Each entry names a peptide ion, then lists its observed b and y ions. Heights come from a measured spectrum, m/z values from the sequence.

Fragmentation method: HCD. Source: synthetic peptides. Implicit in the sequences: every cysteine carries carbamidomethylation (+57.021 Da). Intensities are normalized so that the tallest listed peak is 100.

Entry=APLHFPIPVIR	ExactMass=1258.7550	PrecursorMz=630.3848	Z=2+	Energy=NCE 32
mass	Relative	ion
1188.73	1	y(10)
1091.67	8	y(9)
1085.65	1	b(10)
978.59	11	y(8)
972.57	1	b(9)
841.53	44	y(7)
776.45	2	b(7)
694.46	100	y(6)
663.36	1	b(6)
597.41	2	y(5)
594.87	8	y(10)^2
566.31	17	b(5)
546.34	3	y(9)^2
543.33	1	b(10)^2
489.80	23	y(8)^2
486.79	1	b(9)^2
484.32	7	y(4)
437.25	1	b(8)^2
421.27	1	y(7)^2
419.24	17	b(4)
387.27	1	y(3)
288.20	1	y(2)
282.18	2	b(3)
175.12	9	y(1)
169.10	9	b(2)

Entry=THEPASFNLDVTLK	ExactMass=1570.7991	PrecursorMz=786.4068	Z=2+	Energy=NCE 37
mass	Relative	ion
1333.70	3	y(12)
1211.57	1	b(11)
1204.66	19	y(11)
1112.50	3	b(10)
1107.60	2	y(10)
1036.57	4	y(9)
997.47	1	b(9)
949.54	3	y(8)
884.39	3	b(8)
802.47	4	y(7)
770.35	2	b(7)
688.42	4	y(6)
623.28	2	b(6)
602.83	1	y(11)^2
575.34	6	y(5)
556.75	1	b(10)^2
536.25	2	b(5)
499.24	1	b(9)^2
465.21	1	b(4)
460.31	8	y(4)
442.70	1	b(8)^2
368.16	51	b(3)
361.24	9	y(3)
260.20	6	y(2)
239.11	100	b(2)
147.11	8	y(1)

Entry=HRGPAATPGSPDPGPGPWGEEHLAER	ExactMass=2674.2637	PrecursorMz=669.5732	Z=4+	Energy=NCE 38
mass	Relative	ion
1531.73	7	y(14)
1434.68	8	y(13)
1377.65	13	y(12)
1280.60	22	y(11)
1223.58	22	y(10)
1144.55	16	b(12)
1126.53	22	y(9)
940.45	57	y(8)
932.47	17	b(10)
883.43	16	y(7)
872.41	5	y(16)^2
845.44	15	b(9)
823.88	4	y(15)^2
766.37	100	y(14)^2
754.38	25	y(6)
726.85	4	b(16)^2
717.84	45	y(13)^2
691.36	54	b(7)
689.33	89	y(12)^2
641.30	29	b(20)^3
640.80	39	y(11)^2
625.34	34	y(5)
612.29	52	y(10)^2
590.32	31	b(6)
572.78	7	b(12)^2
563.77	16	y(9)^2
519.28	14	b(5)
511.25	19	y(14)^3
488.28	30	y(4)
478.90	7	y(13)^3
470.73	10	y(8)^2
466.74	9	b(10)^2
459.89	20	y(12)^3
423.22	17	b(9)^2
408.53	4	y(10)^3
394.71	4	b(8)^2
375.20	34	y(3)
346.19	31	b(7)^2
313.17	5	y(5)^2
304.16	8	y(2)
295.66	19	b(6)^2
294.17	15	b(2)
260.14	16	b(5)^2
252.13	11	y(6)^3
224.62	3	b(4)^2
175.12	39	y(1)

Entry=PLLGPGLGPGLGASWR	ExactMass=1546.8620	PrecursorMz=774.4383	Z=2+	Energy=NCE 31
mass	Relative	ion
1450.82	2	y(15)
1337.73	22	y(14)
1224.65	57	y(13)
1167.63	49	y(12)
1070.57	9	y(11)
1013.55	13	y(10)
972.59	2	b(11)
900.47	87	y(9)
843.45	44	y(8)
746.39	4	y(7)
725.91	3	y(15)^2
705.43	7	b(8)
689.37	4	y(6)
669.37	20	y(14)^2
648.41	17	b(7)
612.83	33	y(13)^2
584.32	54	y(12)^2
576.29	18	y(5)
535.32	9	b(6)
519.27	4	y(4)
478.30	2	b(5)
450.74	2	y(9)^2
448.23	6	y(3)
422.23	4	y(8)^2
381.25	28	b(4)
361.20	4	y(2)
324.23	32	b(3)
211.14	100	b(2)
175.12	9	y(1)

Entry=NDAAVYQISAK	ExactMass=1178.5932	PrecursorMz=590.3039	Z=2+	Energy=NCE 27
mass	Relative	ion
1065.56	5	y(10)
962.46	1	b(9)
950.53	50	y(9)
879.49	77	y(8)
875.43	1	b(8)
808.46	78	y(7)
762.34	1	b(7)
709.39	100	y(6)
634.28	2	b(6)
546.32	16	y(5)
475.77	1	y(9)^2
471.22	12	b(5)
440.25	1	y(8)^2
418.27	12	y(4)
404.73	2	y(7)^2
372.15	57	b(4)
355.20	1	y(6)^2
305.18	19	y(3)
301.11	96	b(3)
230.08	95	b(2)
218.15	5	y(2)
147.11	5	y(1)

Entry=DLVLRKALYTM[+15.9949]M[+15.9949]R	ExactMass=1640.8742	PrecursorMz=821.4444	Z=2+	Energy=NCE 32
mass	Relative	ion
1072.65	23	b(9)
909.59	18	b(8)
796.50	22	b(7)
763.93	88	y(12)^2
725.47	22	b(6)
597.37	54	b(5)
441.27	12	b(4)
328.19	71	b(3)
322.15	11	y(2)
229.12	71	b(2)
175.12	100	y(1)

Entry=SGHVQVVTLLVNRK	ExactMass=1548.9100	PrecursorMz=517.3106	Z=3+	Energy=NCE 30
mass	Relative	ion
1034.60	5	b(10)
921.52	18	b(9)
843.54	63	y(7)
808.43	53	b(8)
742.49	34	y(6)
707.38	25	b(7)
634.91	24	y(11)^2
629.41	92	y(5)
608.32	78	b(6)
585.37	10	y(10)^2
516.33	100	y(4)
509.25	37	b(5)
422.27	24	y(7)^2
417.26	34	y(3)
404.72	37	b(8)^2
381.19	14	b(4)
371.75	17	y(6)^2
354.20	9	b(7)^2
315.21	30	y(5)^2
304.66	10	b(6)^2
282.12	21	b(3)
258.67	8	y(4)^2
147.11	42	y(1)
145.06	3	b(2)

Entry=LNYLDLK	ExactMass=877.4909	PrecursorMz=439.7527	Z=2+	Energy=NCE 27
mass	Relative	ion
765.41	87	y(6)
732.39	1	b(6)
651.37	100	y(5)
619.31	5	b(5)
488.31	29	y(4)
391.20	11	b(3)
375.22	31	y(3)
326.19	1	y(5)^2
260.20	60	y(2)
228.13	52	b(2)
147.11	17	y(1)